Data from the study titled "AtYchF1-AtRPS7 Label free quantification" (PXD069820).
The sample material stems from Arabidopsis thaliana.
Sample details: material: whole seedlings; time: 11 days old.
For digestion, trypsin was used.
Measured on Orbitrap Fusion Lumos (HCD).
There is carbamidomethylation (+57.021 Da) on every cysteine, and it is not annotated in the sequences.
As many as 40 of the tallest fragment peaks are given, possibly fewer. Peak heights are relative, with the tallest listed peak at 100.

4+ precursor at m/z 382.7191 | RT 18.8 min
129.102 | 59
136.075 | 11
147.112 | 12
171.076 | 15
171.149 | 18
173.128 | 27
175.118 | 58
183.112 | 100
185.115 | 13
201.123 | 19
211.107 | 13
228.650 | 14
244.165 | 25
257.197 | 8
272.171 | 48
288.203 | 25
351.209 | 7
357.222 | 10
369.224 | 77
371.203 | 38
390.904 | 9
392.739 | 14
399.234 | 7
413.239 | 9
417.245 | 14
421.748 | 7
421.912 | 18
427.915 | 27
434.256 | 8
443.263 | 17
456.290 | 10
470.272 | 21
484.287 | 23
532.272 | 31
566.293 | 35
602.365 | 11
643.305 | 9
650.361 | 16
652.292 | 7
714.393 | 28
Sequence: EVESLKKPFTPPR (very strong, 99%)
Mods: none
Molecular formula: C70H114N18O20
Calculated mass: 1526.8457 Da
Explained intensity: 32%
Bonds covered: 7 of 12
Order not shown by the fragments: E1-E3, S4-K6, P8-F9
Peak identities:
129.102 | 59 [n/a]
136.075 | 11 [n/a]
147.112 | 12 [n/a]
171.076 | 15 [n/a]
171.149 | 18 [n/a]
173.128 | 27 [n/a]
175.118 | 58 [y1]
183.112 | 100 [n/a]
185.115 | 13 [y3^2+]
201.123 | 19 [a2]
211.107 | 13 [b2-H2O]
228.650 | 14 [n/a]
244.165 | 25 [n/a]
257.197 | 8 [n/a]
272.171 | 48 [y2]
288.203 | 25 [n/a]
351.209 | 7 [n/a]
357.222 | 10 [n/a]
369.224 | 77 [y3]
371.203 | 38 [n/a]
390.904 | 9 [y10^3+]
392.739 | 14 [n/a]
399.234 | 7 [n/a]
413.239 | 9 [n/a]
417.245 | 14 [n/a]
421.748 | 7 [y7^2+]
421.912 | 18 [n/a]
427.915 | 27 [n/a]
434.256 | 8 [n/a]
443.263 | 17 [n/a]
456.290 | 10 [n/a]
470.272 | 21 [y4]
484.287 | 23 [n/a]
532.272 | 31 [n/a]
566.293 | 35 [n/a]
602.365 | 11 [n/a]
643.305 | 9 [n/a]
650.361 | 16 [n/a]
652.292 | 7 [n/a]
714.393 | 28 [y6]